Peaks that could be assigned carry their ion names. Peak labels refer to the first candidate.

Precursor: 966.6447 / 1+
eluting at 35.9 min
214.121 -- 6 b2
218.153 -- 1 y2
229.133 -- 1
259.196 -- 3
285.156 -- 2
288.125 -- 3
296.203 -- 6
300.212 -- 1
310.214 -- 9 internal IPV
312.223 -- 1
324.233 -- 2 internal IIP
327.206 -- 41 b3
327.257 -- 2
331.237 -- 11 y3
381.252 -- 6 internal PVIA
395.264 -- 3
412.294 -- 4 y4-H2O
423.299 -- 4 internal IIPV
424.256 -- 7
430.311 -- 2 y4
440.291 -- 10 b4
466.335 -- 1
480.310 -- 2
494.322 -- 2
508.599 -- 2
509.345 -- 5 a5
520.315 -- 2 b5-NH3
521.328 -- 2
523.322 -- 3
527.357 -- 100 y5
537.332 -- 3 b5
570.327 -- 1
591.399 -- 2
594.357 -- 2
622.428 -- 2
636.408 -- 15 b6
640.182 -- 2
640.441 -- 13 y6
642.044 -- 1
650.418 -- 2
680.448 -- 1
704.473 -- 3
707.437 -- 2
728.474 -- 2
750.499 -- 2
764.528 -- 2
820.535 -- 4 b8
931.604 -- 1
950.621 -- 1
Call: VNIIPVIAK
Reliability: 0.99
Also possible: nothing close
Mods: none; Calculated mass: 965.6274 Da

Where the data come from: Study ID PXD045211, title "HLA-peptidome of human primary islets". Origin (species): Homo sapiens. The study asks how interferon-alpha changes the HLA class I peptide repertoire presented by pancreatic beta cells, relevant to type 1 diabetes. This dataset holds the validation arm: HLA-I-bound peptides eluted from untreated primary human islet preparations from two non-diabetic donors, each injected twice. Experimental condition: material: pancreatic islets; clinical group: non-diabetic donor; treatment: none (untreated); extract: HLA class I-bound peptides (W6/32 immunoprecipitation). Protease treatment was omitted before the peptides were measured. Mass spectrometer used: timsTOF SCP.